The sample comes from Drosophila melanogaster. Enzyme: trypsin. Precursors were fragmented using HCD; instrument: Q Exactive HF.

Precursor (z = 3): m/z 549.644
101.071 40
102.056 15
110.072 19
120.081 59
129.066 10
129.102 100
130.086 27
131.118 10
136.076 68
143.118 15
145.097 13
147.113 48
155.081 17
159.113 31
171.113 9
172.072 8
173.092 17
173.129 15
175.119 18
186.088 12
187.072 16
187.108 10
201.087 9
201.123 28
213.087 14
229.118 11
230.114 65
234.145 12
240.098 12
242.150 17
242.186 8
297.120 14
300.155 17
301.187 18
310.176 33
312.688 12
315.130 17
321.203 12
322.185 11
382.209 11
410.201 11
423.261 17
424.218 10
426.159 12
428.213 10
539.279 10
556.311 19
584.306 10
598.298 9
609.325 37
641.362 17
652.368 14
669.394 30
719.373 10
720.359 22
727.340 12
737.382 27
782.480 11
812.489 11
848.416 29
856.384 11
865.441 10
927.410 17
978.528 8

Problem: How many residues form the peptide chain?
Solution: 14 residues in total.

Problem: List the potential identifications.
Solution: IKEQGILQQGELYK
ID confidence: 99%
Close rivals: nothing close

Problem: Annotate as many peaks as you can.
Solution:
- imm(Q), 101.071
- imm(E), 102.056
- y1-H2O, 129.102
- y1-NH3, 130.086
- imm(Y), 136.076
- y1, 147.113
- b2, 242.186
- int(EQG-H2O), 297.120
- int(GEL), 300.155
- y2, 310.176
- int(EQG), 315.130
- y3, 423.261
- y7-H2O++, 424.218
- int(EQGI), 428.213
- b5-NH3, 539.279
- b5, 556.311
- y5, 609.325
- b6-NH3, 652.368
- b6, 669.394
- y6-H2O, 719.373
- y6-NH3, 720.359
- y6, 737.382
- b7, 782.480
- y7-NH3, 848.416
- y7, 865.441
- y8, 978.528

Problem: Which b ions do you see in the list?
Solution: b2, b5, b6 and b7.

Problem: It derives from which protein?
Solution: 26S proteasome non-ATPase regulatory subunit 11 (Rpn6, Q7KLV9), residues 45 to 58.

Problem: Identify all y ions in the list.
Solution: y1, y2, y3, y5, y6, y7 and y8.

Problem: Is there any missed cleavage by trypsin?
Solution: Count: 1. Location: after K2.